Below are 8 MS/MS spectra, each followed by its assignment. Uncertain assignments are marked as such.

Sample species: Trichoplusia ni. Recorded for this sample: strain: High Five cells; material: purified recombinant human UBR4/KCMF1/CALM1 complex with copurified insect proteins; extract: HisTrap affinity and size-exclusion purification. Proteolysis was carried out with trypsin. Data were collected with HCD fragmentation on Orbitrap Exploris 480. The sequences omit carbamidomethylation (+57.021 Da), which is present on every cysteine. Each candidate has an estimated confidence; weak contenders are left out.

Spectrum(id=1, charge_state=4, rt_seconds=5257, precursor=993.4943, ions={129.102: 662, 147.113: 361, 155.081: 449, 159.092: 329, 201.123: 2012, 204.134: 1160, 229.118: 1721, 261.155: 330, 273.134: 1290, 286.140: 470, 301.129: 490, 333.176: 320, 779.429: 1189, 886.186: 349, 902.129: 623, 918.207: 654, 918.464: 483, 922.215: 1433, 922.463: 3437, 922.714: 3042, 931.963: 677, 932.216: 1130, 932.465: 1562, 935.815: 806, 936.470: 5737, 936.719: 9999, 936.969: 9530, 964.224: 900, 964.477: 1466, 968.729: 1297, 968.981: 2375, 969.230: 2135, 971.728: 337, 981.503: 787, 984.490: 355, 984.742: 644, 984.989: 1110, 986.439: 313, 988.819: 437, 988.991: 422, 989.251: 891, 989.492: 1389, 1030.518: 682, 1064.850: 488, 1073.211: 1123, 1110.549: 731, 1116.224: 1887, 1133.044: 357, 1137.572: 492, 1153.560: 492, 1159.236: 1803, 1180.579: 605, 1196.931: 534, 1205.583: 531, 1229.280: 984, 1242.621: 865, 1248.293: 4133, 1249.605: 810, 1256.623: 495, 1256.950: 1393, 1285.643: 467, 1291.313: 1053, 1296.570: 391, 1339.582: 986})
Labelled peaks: 147.113 (y1 +K), 204.134 (y2 +G), 333.176 (y3 +E), 779.429 (y7), 932.465 (y17^2), 1133.044 (y21^2), 902.129 (y25^3), 935.815 (y26^3 +T), 981.503 (y27^3 +H), 1030.518 (y28^3 +F), 1073.211 (y29^3 +Q), 1116.224 (y30^3 +E), 1159.236 (y31^3 +E), 1196.931 (y32^3 +L), 1229.280 (y33^3 +P), 922.215 (y33^4), 1248.293 (y34^3 +G), 936.470 (y34^4), 1291.313 (y35^3 +E), 968.729 (y35^4), 229.118 (b2 +VE), 286.140 (b3 +G), 1064.850 (b29^3), 1256.623 (b34^3), 129.102 (y1-18), 1180.579 (y22-18^2), 201.123 (a2), 988.991 (prec-18^4), 922.463 (y33^4 M+1), 922.714 (y33^4 M+2), 936.719 (y34^4 M+1), 936.969 (y34^4 M+2), 968.981 (y35^4 M+1), 969.230 (y35^4 M+2), 1256.950 (b34^3 M+1)
Likeliest peptide: VEGPLEEQFHTGRLLACVASRPGQCGRADGYILEGK 0.90
Theoretical neutral mass: 3969.9578 Da; Error: -2.4 ppm; Bond coverage: 17 of 35; Precursor neutral mass: 3969.948 Da; Residues whose order the peaks leave open: G12-L15, A16-A19, S20-D29, G30-L33

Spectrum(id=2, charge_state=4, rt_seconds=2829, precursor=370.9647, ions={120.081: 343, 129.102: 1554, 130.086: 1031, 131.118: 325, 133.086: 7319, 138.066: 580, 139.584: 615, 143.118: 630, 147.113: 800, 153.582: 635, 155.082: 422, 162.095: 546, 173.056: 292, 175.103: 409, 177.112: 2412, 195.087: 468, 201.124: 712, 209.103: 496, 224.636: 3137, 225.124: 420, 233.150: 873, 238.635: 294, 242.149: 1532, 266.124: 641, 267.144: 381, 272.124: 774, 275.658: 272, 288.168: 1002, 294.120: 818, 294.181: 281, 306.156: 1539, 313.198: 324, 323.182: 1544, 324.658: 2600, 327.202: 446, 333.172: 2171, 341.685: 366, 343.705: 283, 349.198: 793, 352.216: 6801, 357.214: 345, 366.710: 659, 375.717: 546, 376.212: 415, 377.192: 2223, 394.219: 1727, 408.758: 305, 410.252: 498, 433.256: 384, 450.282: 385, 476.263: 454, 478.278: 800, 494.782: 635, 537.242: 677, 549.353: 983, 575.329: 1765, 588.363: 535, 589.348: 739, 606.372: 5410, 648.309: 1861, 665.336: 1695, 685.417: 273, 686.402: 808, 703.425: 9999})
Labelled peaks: 147.113 (y1 +K), 294.181 (y2 +F), 450.282 (y3 +R), 549.353 (y4 +V), 606.372 (y5 +G), 703.425 (y6 +P), 352.216 (y6^2), 408.758 (y7^2 +I), 494.782 (y9^2 +GD), 323.182 (b3 +KGH), 162.095 (b3^2), 394.219 (b4 +A), 275.658 (b6^2 +VG), 665.336 (b7 +D), 333.172 (b7^2), 129.102 (y1-18), 130.086 (y1-17), 433.256 (y3-17), 589.348 (y5-17), 686.402 (y6-17), 343.705 (y6-17^2), 306.156 (b3-17), 153.582 (b3-17^2), 376.212 (b4-18), 377.192 (b4-17), 476.263 (b5-17), 238.635 (b5-17^2), 267.144 (b6-17^2), 648.309 (b7-17), 324.658 (b7-17^2), 366.710 (prec-17^4), 155.082 (int. PG), 173.056 (int. GD), 195.087 (int. GH), 209.103 (int. HA), 266.124 (int. GHA), 272.124 (int. VGD), 313.198 (int. GVR), 410.252 (int. PGVR), 120.081 (immonium F)
Likeliest peptide: KGHAVGDIPGVRFK 0.99
Theoretical neutral mass: 1479.8310 Da; Error: -0.9 ppm; Bond coverage: 11 of 13; Protein's organism: Trichoplusia ni; Precursor neutral mass: 1479.830 Da; Residues whose order the peaks leave open: K1-H3

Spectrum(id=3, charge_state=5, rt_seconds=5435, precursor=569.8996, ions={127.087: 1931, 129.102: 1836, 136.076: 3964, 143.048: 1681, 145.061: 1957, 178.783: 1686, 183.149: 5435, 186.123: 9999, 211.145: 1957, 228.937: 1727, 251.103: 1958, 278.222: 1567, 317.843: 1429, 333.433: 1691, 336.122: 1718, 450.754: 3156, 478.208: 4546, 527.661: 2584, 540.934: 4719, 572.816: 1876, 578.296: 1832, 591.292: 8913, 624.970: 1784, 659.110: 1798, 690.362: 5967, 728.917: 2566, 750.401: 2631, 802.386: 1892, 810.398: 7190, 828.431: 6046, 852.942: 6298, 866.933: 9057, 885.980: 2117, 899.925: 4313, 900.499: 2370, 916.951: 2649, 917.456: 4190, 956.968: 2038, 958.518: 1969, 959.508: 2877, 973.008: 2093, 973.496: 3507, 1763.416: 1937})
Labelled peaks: 478.208 (y4), 591.292 (y5 +L), 690.362 (y6 +V), 900.499 (y8 +PI), 450.754 (y8^2), 916.951 (b15^2), 973.496 (b16^2 +I), 129.102 (y1-18), 186.123 (a2), 917.456 (b15^2 M+1)
Likeliest peptide: NVPNWHRDLVRVCEGIPIVLCGNK 0.60; or other 0.40
Precursor neutral mass: 2844.462 Da

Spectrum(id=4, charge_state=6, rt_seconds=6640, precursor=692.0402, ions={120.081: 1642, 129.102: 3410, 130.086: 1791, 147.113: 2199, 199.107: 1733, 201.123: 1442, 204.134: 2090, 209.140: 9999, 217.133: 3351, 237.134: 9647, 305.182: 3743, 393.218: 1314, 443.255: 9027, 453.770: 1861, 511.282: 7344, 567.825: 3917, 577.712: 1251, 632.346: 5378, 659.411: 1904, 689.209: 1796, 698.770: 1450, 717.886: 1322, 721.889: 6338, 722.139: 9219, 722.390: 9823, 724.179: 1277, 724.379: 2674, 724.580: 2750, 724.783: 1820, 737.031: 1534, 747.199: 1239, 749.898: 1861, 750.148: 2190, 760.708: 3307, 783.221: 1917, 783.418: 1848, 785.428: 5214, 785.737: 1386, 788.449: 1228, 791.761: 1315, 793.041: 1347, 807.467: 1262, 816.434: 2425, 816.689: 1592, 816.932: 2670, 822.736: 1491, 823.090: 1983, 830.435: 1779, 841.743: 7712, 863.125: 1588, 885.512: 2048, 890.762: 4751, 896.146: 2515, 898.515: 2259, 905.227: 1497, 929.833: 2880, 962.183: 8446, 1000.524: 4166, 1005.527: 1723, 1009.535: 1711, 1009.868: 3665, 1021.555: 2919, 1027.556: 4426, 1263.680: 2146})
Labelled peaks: 147.113 (y1 +K), 204.134 (y2 +G), 305.182 (y3 +T), 659.411 (y6 +QLI), 788.449 (y7 +E), 885.512 (y8 +P), 443.255 (y8^2), 791.761 (y20^3), 863.125 (y22^3 +VD), 896.146 (y23^3 +V), 929.833 (y24^3 +T), 962.183 (y25^3 +P), 237.134 (b2 +HV), 807.467 (b7), 453.770 (b8^2 +V), 1021.555 (b9 +D), 511.282 (b9^2), 567.825 (b10^2 +L), 1263.680 (b11 +E), 632.346 (b11^2), 129.102 (y1-18), 130.086 (y1-17), 201.123 (y4-17^2), 1005.527 (y9-17), 722.390 (b13-18^2), 209.140 (a2), 689.209 (prec-17^6), 199.107 (int. PT), 120.081 (immonium F)
Likeliest peptide: HVPRAVFVDLEPTVVDEVRTGTYRQLFHPEQLITGK 0.90
Theoretical neutral mass: 4146.2014 Da; Error: -0.9 ppm; Bond coverage: 16 of 35; Precursor neutral mass: 4146.198 Da; Residues whose order the peaks leave open: H1-V2, P3-F7, V15-D16, E17-H28, Q31-I33

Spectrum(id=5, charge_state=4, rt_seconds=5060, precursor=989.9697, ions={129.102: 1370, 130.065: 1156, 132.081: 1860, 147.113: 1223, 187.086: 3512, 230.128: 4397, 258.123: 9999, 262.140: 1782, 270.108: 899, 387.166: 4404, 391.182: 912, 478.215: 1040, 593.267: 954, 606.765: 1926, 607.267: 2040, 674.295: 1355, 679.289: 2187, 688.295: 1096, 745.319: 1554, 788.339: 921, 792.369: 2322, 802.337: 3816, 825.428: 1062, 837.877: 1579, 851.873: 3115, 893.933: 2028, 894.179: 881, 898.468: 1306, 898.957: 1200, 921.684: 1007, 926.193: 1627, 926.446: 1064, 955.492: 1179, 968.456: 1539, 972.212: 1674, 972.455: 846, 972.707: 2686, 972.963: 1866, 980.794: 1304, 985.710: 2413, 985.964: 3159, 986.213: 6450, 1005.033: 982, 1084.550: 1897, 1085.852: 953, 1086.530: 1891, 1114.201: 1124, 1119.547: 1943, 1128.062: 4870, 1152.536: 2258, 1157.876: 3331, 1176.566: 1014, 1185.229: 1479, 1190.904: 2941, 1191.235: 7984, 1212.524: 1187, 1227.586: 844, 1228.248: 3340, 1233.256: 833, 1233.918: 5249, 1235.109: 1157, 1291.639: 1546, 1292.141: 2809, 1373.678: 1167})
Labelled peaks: 147.113 (y1 +K), 262.140 (y2 +D), 391.182 (y3 +E), 478.215 (y4 +S), 679.289 (y6 +SN), 792.369 (y7 +L), 898.468 (y15^2), 1084.550 (y18^2 +CVL), 1128.062 (y19^2 +S), 1291.639 (y22^2 +NNV), 1085.852 (y27^3), 1119.547 (y28^3 +T), 1157.876 (y29^3 +D), 1190.904 (y30^3 +V), 1233.918 (y31^3 +E), 972.212 (y32^4 +W), 258.123 (b2 +AW), 387.166 (b3 +E), 1212.524 (b10), 606.765 (b10^2), 688.295 (b11^2 +Y), 745.319 (b12^2 +N), 802.337 (b13^2 +N), 851.873 (b14^2 +V), 129.102 (y1-18), 187.086 (y3-18^2), 230.128 (a2), 985.710 (prec-17^4), 607.267 (b10^2 M+1), 972.455 (y32^4 M+1), 972.707 (y32^4 M+2), 972.963 (y32^4 M+3), 985.964 (prec-17^4 M+1), 986.213 (prec-17^4 M+2), 1191.235 (y30^3 M+1), 1292.141 (y22^2 M+1)
Likeliest peptide: AWEVDTCRGHYNNVSCVLFHARHELILSNSEDK 0.99
Theoretical neutral mass: 3955.8482 Da; Error: +0.4 ppm; Bond coverage: 19 of 32; Protein's organism: Trichoplusia ni; Precursor neutral mass: 3955.850 Da; Residues whose order the peaks leave open: C7-H10, C16-L18, F19-I26, S28-N29

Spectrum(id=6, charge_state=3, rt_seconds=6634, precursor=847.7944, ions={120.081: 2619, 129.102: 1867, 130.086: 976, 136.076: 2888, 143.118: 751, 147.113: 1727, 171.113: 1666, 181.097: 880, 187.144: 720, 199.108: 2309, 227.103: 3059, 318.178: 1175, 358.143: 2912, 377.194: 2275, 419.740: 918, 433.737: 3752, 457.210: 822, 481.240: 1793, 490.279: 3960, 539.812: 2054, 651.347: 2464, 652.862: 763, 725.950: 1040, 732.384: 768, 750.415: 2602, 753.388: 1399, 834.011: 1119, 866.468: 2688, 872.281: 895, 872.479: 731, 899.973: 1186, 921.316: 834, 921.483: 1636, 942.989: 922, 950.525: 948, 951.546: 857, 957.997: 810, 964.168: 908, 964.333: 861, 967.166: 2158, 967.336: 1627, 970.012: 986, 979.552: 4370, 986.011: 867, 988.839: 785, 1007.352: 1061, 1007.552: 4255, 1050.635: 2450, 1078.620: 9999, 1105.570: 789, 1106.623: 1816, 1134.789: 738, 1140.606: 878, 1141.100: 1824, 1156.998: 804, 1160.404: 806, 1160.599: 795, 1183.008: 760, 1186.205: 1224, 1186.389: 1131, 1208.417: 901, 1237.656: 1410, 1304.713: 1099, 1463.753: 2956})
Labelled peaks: 147.113 (y1 +K), 318.178 (y3 +NG), 481.240 (y4 +Y), 651.347 (y6 +GI), 750.415 (y7 +V), 950.525 (y9 +SI), 1007.552 (y10 +G), 1106.623 (y11 +V), 1237.656 (y12 +M), 1463.753 (y14 +PE), 732.384 (y14^2), 753.388 (b6), 377.194 (b6^2), 866.468 (b7 +I), 433.737 (b7^2), 979.552 (b8 +I), 490.279 (b8^2), 1078.620 (b9 +V), 539.812 (b9^2), 1304.713 (b11 +PE), 652.862 (b11^2), 129.102 (y1-18), 130.086 (y1-17), 143.118 (int. GI-28), 171.113 (int. GI), 199.108 (int. PE-28), 227.103 (int. PE), 358.143 (int. PEM), 457.210 (int. VPEM), 136.076 (immonium Y)
Likeliest peptide: THLRNMIIVPEMVGSIVGIYNGK 0.99
Theoretical neutral mass: 2540.3607 Da; Error: +0.3 ppm; Bond coverage: 13 of 22; Protein's organism: Trichoplusia ni; Precursor neutral mass: 2540.361 Da; Residues whose order the peaks leave open: T1-M6, P10-E11, S15-I16, G18-I19, N21-G22

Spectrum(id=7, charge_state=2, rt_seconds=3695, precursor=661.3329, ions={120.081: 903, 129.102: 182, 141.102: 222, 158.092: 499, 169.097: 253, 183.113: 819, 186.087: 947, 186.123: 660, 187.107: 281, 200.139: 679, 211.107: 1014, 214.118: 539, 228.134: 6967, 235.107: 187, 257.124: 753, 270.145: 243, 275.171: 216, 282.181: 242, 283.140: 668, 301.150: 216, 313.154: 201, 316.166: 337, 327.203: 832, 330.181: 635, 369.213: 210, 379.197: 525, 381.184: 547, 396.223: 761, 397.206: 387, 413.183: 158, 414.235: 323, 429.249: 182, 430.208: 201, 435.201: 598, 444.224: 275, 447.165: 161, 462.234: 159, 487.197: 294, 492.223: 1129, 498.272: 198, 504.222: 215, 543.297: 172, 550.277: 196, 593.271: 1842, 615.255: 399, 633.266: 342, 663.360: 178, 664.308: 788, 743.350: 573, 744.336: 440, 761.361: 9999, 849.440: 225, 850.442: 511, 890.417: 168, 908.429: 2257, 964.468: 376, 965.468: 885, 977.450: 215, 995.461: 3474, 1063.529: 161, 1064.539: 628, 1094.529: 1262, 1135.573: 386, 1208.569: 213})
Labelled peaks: 275.171 (y2 +QK), 435.201 (y3 +C), 492.223 (y4 +G), 593.271 (y5 +T), 664.308 (y6 +A), 761.361 (y7 +P), 381.184 (y7^2), 908.429 (y8 +F), 995.461 (y9 +S), 1094.529 (y10 +V), 1208.569 (y11 +N), 228.134 (b2 +LN), 327.203 (b3 +V), 414.235 (b4 +S), 129.102 (y1-18), 743.350 (y7-18), 744.336 (y7-17), 890.417 (y8-18), 977.450 (y9-18), 211.107 (b2-17), 396.223 (b4-18), 397.206 (b4-17), 543.297 (b5-18), 200.139 (a2), 141.102 (int. PA-28), 169.097 (int. PA), 186.123 (int. NV-28), 187.107 (int. VS), 214.118 (int. NV), 235.107 (int. SF), 270.145 (int. PAT), 283.140 (int. NVS-18), 301.150 (int. NVS), 316.166 (int. FPA), 447.165 (int. TGCQ), 487.197 (int. PATGC), 615.255 (int. PATGCQ), 120.081 (immonium F)
Likeliest peptide: LNVSFPATGCQK 0.99
Theoretical neutral mass: 1320.6496 Da; Error: +1.2 ppm; Bond coverage: 10 of 11; Protein's organism: Trichoplusia ni; Precursor neutral mass: 1320.651 Da; Residues whose order the peaks leave open: Q11-K12

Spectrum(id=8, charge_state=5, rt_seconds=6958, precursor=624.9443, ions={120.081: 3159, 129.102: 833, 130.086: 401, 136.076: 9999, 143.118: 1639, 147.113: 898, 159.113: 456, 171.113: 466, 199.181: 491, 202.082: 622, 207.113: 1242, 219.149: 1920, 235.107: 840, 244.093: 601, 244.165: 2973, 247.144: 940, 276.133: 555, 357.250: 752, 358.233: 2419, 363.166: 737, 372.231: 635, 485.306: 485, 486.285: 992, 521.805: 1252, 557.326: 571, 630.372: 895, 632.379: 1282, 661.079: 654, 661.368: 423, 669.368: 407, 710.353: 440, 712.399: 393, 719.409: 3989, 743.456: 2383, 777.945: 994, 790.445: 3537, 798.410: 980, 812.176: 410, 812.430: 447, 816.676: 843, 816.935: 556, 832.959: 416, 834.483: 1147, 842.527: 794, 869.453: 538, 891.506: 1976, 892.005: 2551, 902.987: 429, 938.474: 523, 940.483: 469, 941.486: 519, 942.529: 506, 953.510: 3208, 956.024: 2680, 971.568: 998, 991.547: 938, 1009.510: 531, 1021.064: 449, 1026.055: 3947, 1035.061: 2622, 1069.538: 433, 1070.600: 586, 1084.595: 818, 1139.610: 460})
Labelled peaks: 147.113 (y1 +K), 244.165 (y2 +P), 357.250 (y3 +L), 485.306 (y4 +Q), 632.379 (y5 +F), 719.409 (y6 +S), 790.445 (y7 +A), 953.510 (y8 +Y), 1139.610 (y10 +SV), 247.144 (b2 +FV), 630.372 (b5 +IRN), 743.456 (b6 +I), 372.231 (b6^2), 842.527 (b7 +V), 971.568 (b8 +E), 486.285 (b8^2), 521.805 (b9^2 +A), 557.326 (b10^2 +A), 777.945 (b14^2), 834.483 (b15^2 +I), 891.506 (b16^2 +N), 956.024 (b17^2 +E), 991.547 (b18^2 +A), 661.368 (b18^3), 1035.061 (b19^2 +S), 1084.595 (b20^2 +V), 129.102 (y1-18), 130.086 (y1-17), 1026.055 (b19-18^2), 219.149 (a2), 143.118 (int. AV-28), 171.113 (int. AV), 207.113 (int. YA-28), 235.107 (int. YA), 244.093 (int. NE), 276.133 (int. FQ), 363.166 (int. SFQ), 120.081 (immonium F), 136.076 (immonium Y), 892.005 (b16^2 M+1)
Likeliest peptide: FVIRNIVEAAAVRDINEASVYASFQLPK 0.99
Theoretical neutral mass: 3119.6768 Da; Error: +2.7 ppm; Bond coverage: 21 of 27; Protein's organism: Trichoplusia ni; Precursor neutral mass: 3119.685 Da; Residues whose order the peaks leave open: F1-V2, I3-N5, A11-D14